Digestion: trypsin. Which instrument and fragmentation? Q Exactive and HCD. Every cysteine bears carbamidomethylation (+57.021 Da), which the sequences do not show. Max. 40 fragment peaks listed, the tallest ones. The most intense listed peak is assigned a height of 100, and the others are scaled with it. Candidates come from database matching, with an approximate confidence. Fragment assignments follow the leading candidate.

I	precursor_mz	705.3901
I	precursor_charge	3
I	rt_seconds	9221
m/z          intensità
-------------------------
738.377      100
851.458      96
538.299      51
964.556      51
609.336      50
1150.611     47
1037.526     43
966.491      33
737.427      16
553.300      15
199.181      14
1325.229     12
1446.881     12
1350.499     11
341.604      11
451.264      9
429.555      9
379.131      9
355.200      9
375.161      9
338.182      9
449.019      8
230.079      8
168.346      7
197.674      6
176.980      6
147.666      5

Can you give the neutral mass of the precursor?
From (m/z − 1.00728) × 3 we get 2113.148 Da.

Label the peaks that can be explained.
y2+ +YR = 338.182, y3+ +I = 451.264, y4+ +S = 538.299, y5+ +A = 609.336, y6+ +E = 738.377, y8+ +LL = 964.556, b6+ = 553.300, b8+ +AI = 737.427, b9+ +N = 851.458, b10+ +D = 966.491, b11+ +A = 1037.526, b12+ +L = 1150.611, int ND = 230.079

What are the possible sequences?
PGIGLDAINDALLLEASIYR, probability 99%

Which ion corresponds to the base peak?
The peak at m/z 738.377 belongs to y6+, i.e. the last 6 residues (EASIYR), charge 1+.

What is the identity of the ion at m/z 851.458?
m/z 851.458 represents b9+, namely the first 9 residues (PGIGLDAIN), charge 1+.